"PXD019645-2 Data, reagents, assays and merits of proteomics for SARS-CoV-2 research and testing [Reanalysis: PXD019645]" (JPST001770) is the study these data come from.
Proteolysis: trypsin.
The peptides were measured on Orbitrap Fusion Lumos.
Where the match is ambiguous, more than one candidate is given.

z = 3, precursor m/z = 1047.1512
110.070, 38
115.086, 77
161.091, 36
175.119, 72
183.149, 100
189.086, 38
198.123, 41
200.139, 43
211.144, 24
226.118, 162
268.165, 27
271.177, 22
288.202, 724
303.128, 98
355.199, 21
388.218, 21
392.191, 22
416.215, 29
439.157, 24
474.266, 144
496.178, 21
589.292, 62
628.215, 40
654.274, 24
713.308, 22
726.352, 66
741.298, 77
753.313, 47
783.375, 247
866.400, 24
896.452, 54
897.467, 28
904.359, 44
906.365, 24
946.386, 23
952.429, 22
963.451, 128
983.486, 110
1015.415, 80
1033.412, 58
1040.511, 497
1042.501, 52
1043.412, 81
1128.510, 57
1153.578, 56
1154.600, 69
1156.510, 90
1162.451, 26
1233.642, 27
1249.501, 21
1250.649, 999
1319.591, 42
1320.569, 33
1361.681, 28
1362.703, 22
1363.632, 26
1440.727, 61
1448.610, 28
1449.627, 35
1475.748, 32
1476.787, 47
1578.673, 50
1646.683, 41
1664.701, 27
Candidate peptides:
* TSNLSENC(cam)HLYEESPQPIGSLGHDADLR - 0.99
Theoretical neutral mass: 3138.4313 Da; Precursor error: +0.2 ppm; Share of listed intensity explained: 77%; Order not fixed by the main ion series: T1-S2, S5-C8, Y11-E12, E13-S14, P15-Q16, A25-D26
Labelled peaks:
175.119	y1 +R
288.202	y2 +L
474.266	y4 +AD
589.292	y5 +D
726.352	y6 +H
783.375	y7 +G
392.191	y7²⁺
896.452	y8 +L
983.486	y9 +S
1040.511	y10 +G
1153.578	y11 +I
1250.649	y12 +P
1475.748	y14 +PQ
189.086	b2 +TS
303.128	b3 +N
416.215	b4 +L
906.365	b8
1043.412	b9 +H
1156.510	b10 +L
1448.610	b12 +YE
1664.701	b14 +ES
271.177	y2-NH3
1361.681	y13-NH3
1646.683	b14-H2O
161.091	a2
388.218	a4
1128.510	a10
183.149	int(PI-CO)
198.123	int(PQ-CO)
211.144	int(PI)
226.118	int(PQ)
268.165	int(PIG)
355.199	int(PIGS)
439.157	int(HDAD)
110.070	H immonium